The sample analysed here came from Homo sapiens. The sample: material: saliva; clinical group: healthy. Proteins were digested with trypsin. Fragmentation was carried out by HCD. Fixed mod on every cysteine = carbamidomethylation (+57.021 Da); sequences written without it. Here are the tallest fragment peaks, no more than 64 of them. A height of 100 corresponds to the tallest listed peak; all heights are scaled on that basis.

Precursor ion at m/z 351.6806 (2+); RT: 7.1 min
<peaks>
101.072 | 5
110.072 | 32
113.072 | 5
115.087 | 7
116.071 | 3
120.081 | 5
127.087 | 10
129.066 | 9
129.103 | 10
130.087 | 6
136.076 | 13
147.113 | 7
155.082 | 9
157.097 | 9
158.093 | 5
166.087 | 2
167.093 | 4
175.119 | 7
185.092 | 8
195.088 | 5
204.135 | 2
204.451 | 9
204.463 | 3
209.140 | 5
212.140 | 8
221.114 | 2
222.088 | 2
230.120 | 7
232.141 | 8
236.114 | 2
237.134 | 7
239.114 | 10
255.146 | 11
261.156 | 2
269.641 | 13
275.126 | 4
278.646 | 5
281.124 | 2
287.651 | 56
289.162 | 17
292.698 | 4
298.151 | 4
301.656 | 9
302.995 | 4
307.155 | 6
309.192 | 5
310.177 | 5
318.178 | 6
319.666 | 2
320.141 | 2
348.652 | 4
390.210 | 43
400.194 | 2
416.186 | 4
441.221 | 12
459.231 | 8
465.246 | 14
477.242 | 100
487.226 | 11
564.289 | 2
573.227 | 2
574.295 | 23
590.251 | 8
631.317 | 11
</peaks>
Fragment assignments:
y_1 +R 175.119
y_2 +G 232.141
y_3 +G 289.162
y_4 +T 390.210
y_5 +S 477.242
y_6 +P 574.295
y_6 2+ 287.651
y_7 +G 631.317
b_2 +AG 129.066
y_1-NH3 158.093
y_5-H2O 459.231
y_5-H2O 2+ 230.120
y_6-H2O 2+ 278.646
y_7-H2O 2+ 307.155
a_2 101.072
int. GP-CO 127.087
int. GP 155.082
int. PS-CO 157.097
int. PS 185.092
Shortlist:
1. AGPSTGGR - 99%
Mass error: +1.4 ppm
Matched intensity: 55%
Bond coverage: 7 of 7
Source protein: Filaggrin (FLG, P20930)
Position in protein: 3727-3734
Species: Homo sapiens